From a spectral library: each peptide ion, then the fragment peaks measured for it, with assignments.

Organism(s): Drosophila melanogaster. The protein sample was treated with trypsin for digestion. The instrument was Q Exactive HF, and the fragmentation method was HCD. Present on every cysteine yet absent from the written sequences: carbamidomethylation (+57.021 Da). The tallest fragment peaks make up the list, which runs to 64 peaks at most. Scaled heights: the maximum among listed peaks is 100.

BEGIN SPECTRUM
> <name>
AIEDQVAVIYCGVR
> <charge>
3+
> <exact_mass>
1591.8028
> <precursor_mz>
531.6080
# m/z (Th)  RelativeIntensity  ion
110.071  5
120.081  100
126.230  4
129.102  13
130.086  7
136.076  93  imm. Y
147.113  18
154.098  6
155.081  13
157.134  36  a2
171.112  5
172.107  4
175.119  30  y1
185.128  7  b2
185.164  6
200.103  7
201.123  28
218.520  85
227.066  5
233.165  5
244.093  20
254.150  6
261.160  5
273.968  4
274.251  5
283.144  49
297.120  5
311.138  6
331.208  13  y3
332.193  7
343.158  5  int(DQV)
355.124  13  int(EDQ-H2O)
365.217  6
369.213  4
373.135  6  int(EDQ)
383.196  4
410.208  4
428.263  5
451.264  6
491.239  35  y4
522.305  38
522.794  26
536.724  4
543.241  4
550.714  4
557.259  5  b5
565.337  8
586.261  7
635.389  27
653.368  5
654.301  76  y5
656.318  15  b6
664.409  5
727.363  4  b7
748.469  5
750.387  5
751.436  49
767.386  60  y6
800.444  17
863.495  18
866.457  33  y7
914.498  13
937.493  24  y8
938.512  11
END SPECTRUM
Chance of being right: 99%

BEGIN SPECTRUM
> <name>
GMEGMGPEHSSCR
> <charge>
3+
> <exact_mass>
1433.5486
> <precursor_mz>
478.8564
# m/z (Th)  RelativeIntensity  ion
102.056  5  imm. E
104.054  7  imm. M
110.072  50  imm. H
113.071  94
118.417  5
120.081  22
127.088  5
129.103  100
130.087  29
136.076  14
139.050  6
147.113  60
156.077  5
161.074  36  a2
175.119  16  y1
180.102  23
181.061  5
189.070  7  b2
218.150  7
219.919  37
219.945  27
225.099  7
227.103  5
231.149  6
233.166  6
237.123  17
242.187  19
245.078  5
246.126  5
272.174  5
278.153  5
300.179  14
323.640  14  y5 2+
339.706  16
349.208  5
356.721  8
371.241  6
388.213  6
389.253  14
409.209  15
414.745  28
422.184  5  y3
429.215  6
436.687  5  y7 2+
455.210  6
461.202  54
462.293  5
465.197  21  y8 2+
469.750  21
470.309  16
477.209  8
509.215  20  y4
530.722  6  y9 2+
541.348  33
559.232  16  y10 2+
614.746  5  y11-H2O 2+
623.749  6  y11 2+
646.272  17  y5
695.349  20
712.437  8
760.366  14
775.320  7  y6
872.354  5  y7
929.395  7  y8
END SPECTRUM
Chance of being right: 99%

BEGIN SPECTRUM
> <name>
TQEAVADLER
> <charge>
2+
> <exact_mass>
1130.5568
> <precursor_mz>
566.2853
# m/z (Th)  RelativeIntensity  ion
83.061  3
84.045  16  imm. E-H2O
84.082  20
86.097  18  imm. L/I
100.076  4
102.055  5  imm. E
110.063  3
110.072  46
119.082  76
120.081  29
127.087  4
129.102  20
130.086  13
136.076  13
145.097  11
147.113  12
154.340  4
155.082  15
173.092  12
175.119  20  y1
186.088  6
195.077  32
201.124  5
202.118  3  a2
212.105  6  b2-H2O
213.087  7  b2-NH3
226.122  3
230.114  74  b2
231.096  3
233.166  13
241.083  3
251.150  5
258.109  3  int(QE)
262.141  4
284.124  12
302.134  5
302.748  3
352.114  4
356.170  5
359.156  20  b3
398.218  5
413.168  3  b4-NH3
417.244  30  y3
430.192  5  b4
435.202  16
454.230  3
506.755  6  y9-H2O 2+
512.282  5
532.273  13  y4
539.244  3
583.322  6
584.292  4
586.294  4
603.311  53  y5
702.376  35  y6
730.388  15
731.370  4
732.338  11
773.414  49  y7
829.455  5
884.441  11  y8-H2O
902.459  100  y8
958.490  6
1013.485  6  y9-NH3
END SPECTRUM
Chance of being right: 99%